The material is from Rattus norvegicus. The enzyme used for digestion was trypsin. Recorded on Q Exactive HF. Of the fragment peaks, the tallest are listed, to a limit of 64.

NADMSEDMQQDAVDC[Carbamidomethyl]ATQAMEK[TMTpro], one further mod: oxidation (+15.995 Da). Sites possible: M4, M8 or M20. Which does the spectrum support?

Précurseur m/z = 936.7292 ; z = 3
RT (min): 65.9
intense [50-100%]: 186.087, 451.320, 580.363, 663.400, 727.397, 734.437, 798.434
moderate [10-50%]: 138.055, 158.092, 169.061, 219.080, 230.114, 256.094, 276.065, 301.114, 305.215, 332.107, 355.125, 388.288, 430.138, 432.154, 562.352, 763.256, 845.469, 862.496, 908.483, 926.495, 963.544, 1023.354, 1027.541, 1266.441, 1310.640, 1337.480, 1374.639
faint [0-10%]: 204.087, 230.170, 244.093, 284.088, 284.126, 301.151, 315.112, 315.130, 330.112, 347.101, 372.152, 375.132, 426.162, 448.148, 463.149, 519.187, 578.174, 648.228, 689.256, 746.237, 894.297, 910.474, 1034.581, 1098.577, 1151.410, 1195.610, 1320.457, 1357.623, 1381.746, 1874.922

Assigned site M20: NADMSEDMQQDAVDC[Carbamidomethyl]ATQAM[Oxidation]EK[TMTpro]. y3 at 727.397, y4 at 798.434 and y6 at 1027.541 can be explained by M20 but not by M8. Judged by y3 at 727.397, y4 at 798.434 and y6 at 1027.541, the fit is to M20 and not to M4.

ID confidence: 99%
Matched peaks: 158.092 (a2) | 169.061 (b2-17) | 186.087 (b2) | 219.080 (int. MS) | 230.114 (int. TQ) | 244.093 (int. QD) | 276.065 (int. DC[Carbamidomethyl]) | 284.088 (b3-17) | 301.114 (b3) | 301.151 (int. ATQ) | 305.215 (cleaved tag) | 315.130 (int. QDA) | 332.107 (int. SED) | 347.101 (int. DC[Carbamidomethyl]A) | 372.152 (int. QQD) | 375.132 (int. DMQ) | 432.154 (b4) | 448.148 (int. DC[Carbamidomethyl]AT) | 451.320 (y1) | 463.149 (int. DMSE) | 519.187 (b5) | 562.352 (y2-18) | 580.363 (y2) | 648.228 (b6) | 663.400 (y3-64) | 727.397 (y3) | 734.437 (y4-64) | 746.237 (b7-17) | 763.256 (b7) | 798.434 (y4) | 862.496 (y5-64) | 894.297 (b8) | 908.483 (y5-18) | 926.495 (y5) | 963.544 (y6-64) | 1027.541 (y6) | 1034.581 (y7-64) | 1098.577 (y7)